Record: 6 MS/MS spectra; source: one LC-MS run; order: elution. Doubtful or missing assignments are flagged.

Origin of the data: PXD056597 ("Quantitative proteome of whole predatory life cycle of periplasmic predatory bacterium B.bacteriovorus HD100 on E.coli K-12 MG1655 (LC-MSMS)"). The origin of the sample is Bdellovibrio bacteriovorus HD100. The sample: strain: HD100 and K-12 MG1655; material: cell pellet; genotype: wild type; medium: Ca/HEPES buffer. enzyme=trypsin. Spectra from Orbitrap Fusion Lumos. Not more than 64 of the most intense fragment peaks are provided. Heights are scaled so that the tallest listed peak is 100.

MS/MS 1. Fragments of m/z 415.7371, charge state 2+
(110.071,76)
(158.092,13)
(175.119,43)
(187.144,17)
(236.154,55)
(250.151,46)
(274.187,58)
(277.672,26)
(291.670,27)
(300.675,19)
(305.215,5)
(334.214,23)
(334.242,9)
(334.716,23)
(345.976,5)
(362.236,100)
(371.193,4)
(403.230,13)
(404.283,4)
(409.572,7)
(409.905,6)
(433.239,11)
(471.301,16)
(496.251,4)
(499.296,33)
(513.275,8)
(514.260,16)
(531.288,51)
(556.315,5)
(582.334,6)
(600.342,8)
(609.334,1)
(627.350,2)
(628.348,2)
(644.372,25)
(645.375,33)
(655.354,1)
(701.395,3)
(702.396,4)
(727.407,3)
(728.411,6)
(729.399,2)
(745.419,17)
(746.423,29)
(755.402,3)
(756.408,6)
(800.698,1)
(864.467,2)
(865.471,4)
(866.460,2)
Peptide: no peptide assigned

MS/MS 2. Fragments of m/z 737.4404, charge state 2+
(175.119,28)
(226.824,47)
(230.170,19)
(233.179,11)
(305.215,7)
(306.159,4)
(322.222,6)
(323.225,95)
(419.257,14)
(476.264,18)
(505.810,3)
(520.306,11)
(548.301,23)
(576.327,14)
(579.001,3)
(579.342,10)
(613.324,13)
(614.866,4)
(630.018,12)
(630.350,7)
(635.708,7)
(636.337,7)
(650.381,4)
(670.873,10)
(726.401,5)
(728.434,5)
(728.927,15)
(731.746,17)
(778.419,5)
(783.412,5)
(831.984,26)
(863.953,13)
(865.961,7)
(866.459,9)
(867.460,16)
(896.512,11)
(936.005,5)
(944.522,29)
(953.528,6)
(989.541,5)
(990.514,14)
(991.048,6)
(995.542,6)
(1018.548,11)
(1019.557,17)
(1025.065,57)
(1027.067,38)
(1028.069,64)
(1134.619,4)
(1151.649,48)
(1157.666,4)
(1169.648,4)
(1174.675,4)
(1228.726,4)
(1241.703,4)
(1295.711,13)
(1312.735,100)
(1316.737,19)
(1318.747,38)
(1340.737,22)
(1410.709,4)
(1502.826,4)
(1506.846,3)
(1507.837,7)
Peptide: no peptide assigned

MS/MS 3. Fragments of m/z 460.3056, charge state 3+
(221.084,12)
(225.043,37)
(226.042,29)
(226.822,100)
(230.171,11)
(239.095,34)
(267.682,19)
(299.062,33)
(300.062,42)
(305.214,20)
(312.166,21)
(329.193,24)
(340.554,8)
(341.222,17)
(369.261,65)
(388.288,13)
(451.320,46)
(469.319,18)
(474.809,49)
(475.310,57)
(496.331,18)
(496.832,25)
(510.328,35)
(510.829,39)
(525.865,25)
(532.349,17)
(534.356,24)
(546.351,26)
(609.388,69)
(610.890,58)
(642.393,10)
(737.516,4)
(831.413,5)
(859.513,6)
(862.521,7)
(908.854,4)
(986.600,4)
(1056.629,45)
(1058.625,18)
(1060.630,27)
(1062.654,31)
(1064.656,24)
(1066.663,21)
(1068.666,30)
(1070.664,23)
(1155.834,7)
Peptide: unassigned

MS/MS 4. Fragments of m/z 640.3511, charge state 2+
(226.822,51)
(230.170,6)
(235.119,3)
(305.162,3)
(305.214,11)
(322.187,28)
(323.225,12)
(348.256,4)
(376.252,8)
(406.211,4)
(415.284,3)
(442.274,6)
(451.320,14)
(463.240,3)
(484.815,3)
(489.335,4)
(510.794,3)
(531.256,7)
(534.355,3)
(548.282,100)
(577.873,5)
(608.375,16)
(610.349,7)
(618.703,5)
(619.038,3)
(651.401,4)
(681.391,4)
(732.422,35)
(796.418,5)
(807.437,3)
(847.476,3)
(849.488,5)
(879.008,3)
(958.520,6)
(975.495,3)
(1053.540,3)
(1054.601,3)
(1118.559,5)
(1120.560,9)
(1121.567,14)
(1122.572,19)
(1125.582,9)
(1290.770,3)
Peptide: (tmtpro)-ALQDPEFR
P(correct): 45%
Assignments: 322.19 y2 | 548.28 y4 | 376.25 b1 | 489.34 b2 | 732.42 b4 | 958.52 b6 | 305.16 y2-NH3 | 531.26 y4-NH3 | 348.26 a1 | 305.21 intact tag

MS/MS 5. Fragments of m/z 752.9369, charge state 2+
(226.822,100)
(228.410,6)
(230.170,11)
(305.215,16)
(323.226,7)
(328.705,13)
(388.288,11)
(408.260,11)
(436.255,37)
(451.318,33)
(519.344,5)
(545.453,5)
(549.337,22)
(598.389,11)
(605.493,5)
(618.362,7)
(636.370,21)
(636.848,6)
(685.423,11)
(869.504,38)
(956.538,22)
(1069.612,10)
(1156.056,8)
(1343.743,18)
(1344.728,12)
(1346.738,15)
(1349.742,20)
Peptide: (tmtpro)-MISPSSFK(tmtpro)
P(correct): 95%
Mods: a TMTpro tag on the N-terminus and a TMTpro tag on K8
Theoretical neutral mass: 1503.8616 Da
Explained intensity: 49%
Order taken from the database: P4-S5
Assignments: 451.32 y1 | 598.39 y2 | 685.42 y3 | 869.50 y5 | 956.54 y6 | 1069.61 y7 | 436.26 b1 | 549.34 b2 | 636.37 b3 | 618.36 b3-H2O | 408.26 a1 | 305.22 intact tag

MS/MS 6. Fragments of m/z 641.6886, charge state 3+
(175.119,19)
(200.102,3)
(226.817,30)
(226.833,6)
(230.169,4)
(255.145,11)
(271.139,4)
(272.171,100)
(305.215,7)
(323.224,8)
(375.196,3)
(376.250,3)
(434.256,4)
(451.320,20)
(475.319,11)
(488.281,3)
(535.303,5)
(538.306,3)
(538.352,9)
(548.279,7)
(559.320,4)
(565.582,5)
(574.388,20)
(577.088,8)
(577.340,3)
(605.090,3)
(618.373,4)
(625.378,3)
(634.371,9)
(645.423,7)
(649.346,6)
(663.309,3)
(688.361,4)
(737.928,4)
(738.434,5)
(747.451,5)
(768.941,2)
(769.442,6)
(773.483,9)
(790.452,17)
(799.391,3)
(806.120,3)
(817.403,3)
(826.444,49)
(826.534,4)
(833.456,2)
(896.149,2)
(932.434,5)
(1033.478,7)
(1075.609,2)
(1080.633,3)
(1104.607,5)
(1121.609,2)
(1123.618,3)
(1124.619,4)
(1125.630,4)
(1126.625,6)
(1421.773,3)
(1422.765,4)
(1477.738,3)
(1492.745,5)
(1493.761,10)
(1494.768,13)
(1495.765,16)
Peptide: (tmtpro)-ETVIIEDIYRDPR
P(correct): 90%
Mods: a TMTpro tag on the N-terminus
Theoretical neutral mass: 1922.0434 Da
Explained intensity: 40%
Order taken from the database: I5-D7, I8-D11
Assignments: 175.12 y1 | 272.17 y2 | 434.26 b1 | 535.30 b2 | 634.37 b3 | 747.45 b4 | 1104.61 b7 | 826.44 b11++ | 255.15 y2-NH3 | 548.28 internal DIYR | 305.22 intact tag